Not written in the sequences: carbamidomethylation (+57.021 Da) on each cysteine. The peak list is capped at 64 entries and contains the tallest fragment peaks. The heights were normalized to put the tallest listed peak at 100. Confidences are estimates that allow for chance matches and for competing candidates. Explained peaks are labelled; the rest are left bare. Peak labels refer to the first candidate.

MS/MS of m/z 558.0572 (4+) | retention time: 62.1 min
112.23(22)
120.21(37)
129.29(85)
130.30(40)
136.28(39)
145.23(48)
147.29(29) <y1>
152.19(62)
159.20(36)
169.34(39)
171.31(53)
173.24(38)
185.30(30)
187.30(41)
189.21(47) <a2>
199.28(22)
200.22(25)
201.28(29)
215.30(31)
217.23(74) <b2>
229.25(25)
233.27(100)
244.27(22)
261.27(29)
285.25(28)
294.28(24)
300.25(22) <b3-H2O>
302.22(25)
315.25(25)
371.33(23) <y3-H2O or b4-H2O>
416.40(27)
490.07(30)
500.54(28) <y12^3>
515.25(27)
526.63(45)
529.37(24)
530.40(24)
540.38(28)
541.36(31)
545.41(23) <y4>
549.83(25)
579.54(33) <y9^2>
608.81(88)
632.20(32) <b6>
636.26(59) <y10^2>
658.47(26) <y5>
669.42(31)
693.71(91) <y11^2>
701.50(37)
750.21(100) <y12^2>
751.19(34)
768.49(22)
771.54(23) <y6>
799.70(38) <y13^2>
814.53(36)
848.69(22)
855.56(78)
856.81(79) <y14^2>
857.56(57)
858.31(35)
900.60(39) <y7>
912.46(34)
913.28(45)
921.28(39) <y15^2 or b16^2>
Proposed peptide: TDTAQDVLDIEKEILRIEK
Certainty: confident, 99%
Elemental formula: C96H165N25O35
Monoisotopic mass: 2228.1900 Da
Matched intensity: 32%
Bonds covered: 12 of 18
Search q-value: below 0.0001
Observed mass: 2228.200 Da
Residues whose order the peaks leave open: T1-D2, T3-Q5, E11-K12, R16-E18

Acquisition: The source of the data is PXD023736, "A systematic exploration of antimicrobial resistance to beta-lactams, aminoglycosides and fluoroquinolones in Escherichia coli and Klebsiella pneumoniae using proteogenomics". Sample organism: Escherichia coli. The proteins were cleaved with trypsin. The fragmentation method was HCD, and the measurements were made on Orbitrap Fusion Lumos. The fragment scans are low resolution (about ±0.5 m/z).